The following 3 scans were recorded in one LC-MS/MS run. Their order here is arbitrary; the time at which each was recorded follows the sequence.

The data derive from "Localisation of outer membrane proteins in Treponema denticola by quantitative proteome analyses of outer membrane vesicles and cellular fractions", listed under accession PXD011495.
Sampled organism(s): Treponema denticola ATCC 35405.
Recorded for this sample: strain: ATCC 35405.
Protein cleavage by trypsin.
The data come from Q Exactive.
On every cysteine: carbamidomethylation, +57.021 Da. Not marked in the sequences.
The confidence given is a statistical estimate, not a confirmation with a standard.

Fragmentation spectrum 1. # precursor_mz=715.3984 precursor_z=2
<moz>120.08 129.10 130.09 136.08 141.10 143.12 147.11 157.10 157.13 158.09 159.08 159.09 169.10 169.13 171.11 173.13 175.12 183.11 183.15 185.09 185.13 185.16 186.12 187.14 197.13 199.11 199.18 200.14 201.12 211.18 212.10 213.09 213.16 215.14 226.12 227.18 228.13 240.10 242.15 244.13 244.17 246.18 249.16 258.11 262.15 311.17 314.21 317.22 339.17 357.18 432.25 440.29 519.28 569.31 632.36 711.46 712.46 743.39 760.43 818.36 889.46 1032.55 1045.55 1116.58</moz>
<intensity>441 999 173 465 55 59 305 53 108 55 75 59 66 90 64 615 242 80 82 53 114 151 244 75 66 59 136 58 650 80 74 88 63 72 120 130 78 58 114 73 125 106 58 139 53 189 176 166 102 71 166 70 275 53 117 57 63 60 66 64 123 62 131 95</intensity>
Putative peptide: SLLAGVEQISN[Deamidated]AVK [99%]
Peak identities:
m/z 129.10: y1-H2O
m/z 130.09: y1-NH3
m/z 147.11: y1
m/z 173.13: a2
m/z 183.11: b2-H2O
m/z 201.12: b2
m/z 228.13: internal AGV
m/z 242.15: internal LAG
m/z 246.18: y2
m/z 314.21: b3
m/z 317.22: y3
m/z 339.17: internal VEQ-H2O
m/z 357.18: internal VEQ
m/z 432.25: y4
m/z 519.28: y5
m/z 632.36: y6
m/z 743.39: y7-NH3
m/z 889.46: y8
m/z 1045.55: y10
m/z 1116.58: y11
RT: 69.7 min

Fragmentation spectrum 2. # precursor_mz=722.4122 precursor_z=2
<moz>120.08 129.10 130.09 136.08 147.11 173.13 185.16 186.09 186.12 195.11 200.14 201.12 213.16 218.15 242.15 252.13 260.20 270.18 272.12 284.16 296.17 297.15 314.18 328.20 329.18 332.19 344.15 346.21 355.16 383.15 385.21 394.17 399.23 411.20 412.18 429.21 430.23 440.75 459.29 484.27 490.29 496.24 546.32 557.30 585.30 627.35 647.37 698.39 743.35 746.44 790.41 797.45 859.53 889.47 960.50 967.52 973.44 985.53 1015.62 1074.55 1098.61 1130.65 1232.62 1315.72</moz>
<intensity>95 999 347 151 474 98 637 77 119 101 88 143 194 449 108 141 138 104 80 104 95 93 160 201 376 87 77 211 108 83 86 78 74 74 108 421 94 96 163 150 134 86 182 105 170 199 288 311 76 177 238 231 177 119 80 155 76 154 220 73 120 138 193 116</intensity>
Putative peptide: KGQN[Deamidated]GVLVTSLQAK [99%]
Peak identities:
m/z 129.10: y1-H2O
m/z 130.09: y1-NH3
m/z 147.11: y1
m/z 185.16: internal VL-CO
m/z 186.09: internal GQ
m/z 186.12: b2
m/z 200.14: y2-H2O
m/z 201.12: y2-NH3
m/z 213.16: internal VL
m/z 218.15: y2
m/z 242.15: internal LQ
m/z 270.18: internal GVL
m/z 272.12: internal N[Deamidated]GV
m/z 296.17: b3-H2O
m/z 297.15: b3-NH3
m/z 314.18: b3
m/z 328.20: y3-H2O
m/z 329.18: y3-NH3
m/z 346.21: y3
m/z 385.21: internal N[Deamidated]GVL
m/z 399.23: b8(2+)
m/z 411.20: b4-H2O
m/z 412.18: b4-NH3
m/z 429.21: b4
m/z 430.23: internal TSLQ
m/z 440.75: b9-H2O(2+)
m/z 459.29: y4
m/z 546.32: y5
m/z 557.30: a6
m/z 585.30: b6
m/z 647.37: y6
m/z 698.39: b7
m/z 746.44: y7
m/z 797.45: b8
m/z 859.53: y8
m/z 967.52: b10-H2O
m/z 985.53: b10
m/z 1015.62: y10
m/z 1098.61: b11
m/z 1130.65: y11
m/z 1315.72: y13
RT: 44.2 min

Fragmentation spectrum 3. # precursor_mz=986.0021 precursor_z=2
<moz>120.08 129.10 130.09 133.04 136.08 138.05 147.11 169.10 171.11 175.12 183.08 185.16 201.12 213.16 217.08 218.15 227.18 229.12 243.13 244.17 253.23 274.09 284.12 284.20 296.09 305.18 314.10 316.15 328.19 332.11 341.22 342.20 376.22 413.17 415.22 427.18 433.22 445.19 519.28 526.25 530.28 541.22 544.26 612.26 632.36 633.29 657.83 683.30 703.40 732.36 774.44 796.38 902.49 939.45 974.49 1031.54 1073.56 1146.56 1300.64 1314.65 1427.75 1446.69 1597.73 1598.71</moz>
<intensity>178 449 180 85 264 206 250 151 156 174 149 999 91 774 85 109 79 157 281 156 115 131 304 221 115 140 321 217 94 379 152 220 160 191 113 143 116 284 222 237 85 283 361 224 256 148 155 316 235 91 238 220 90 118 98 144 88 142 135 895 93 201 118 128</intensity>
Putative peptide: VIESDLPADEQAALE[Methyl]ASAK [90%]
Peak identities:
m/z 129.10: y1-H2O
m/z 130.09: y1-NH3
m/z 147.11: y1
m/z 169.10: internal PA
m/z 185.16: a2
m/z 201.12: y2-NH3
m/z 213.16: b2
m/z 217.08: internal ES
m/z 218.15: y2
m/z 229.12: internal DL
m/z 243.13: internal IE
m/z 284.12: internal PAD
m/z 305.18: y3
m/z 314.10: internal ESD-H2O
m/z 316.15: internal SDL
m/z 328.19: internal ALE[Methyl]
m/z 332.11: internal ESD
m/z 342.20: b3
m/z 376.22: y4
m/z 413.17: internal PADE
m/z 415.22: internal LE[Methyl]AS
m/z 445.19: internal IESD
m/z 519.28: y5
m/z 526.25: b5-H2O
m/z 541.22: internal PADEQ
m/z 544.26: b5
m/z 632.36: y6
m/z 657.83: y13(2+)
m/z 703.40: y7
m/z 774.44: y8
m/z 902.49: y9
m/z 1031.54: y10
m/z 1146.56: y11
m/z 1314.65: y13
m/z 1427.75: y14
RT: 66.5 min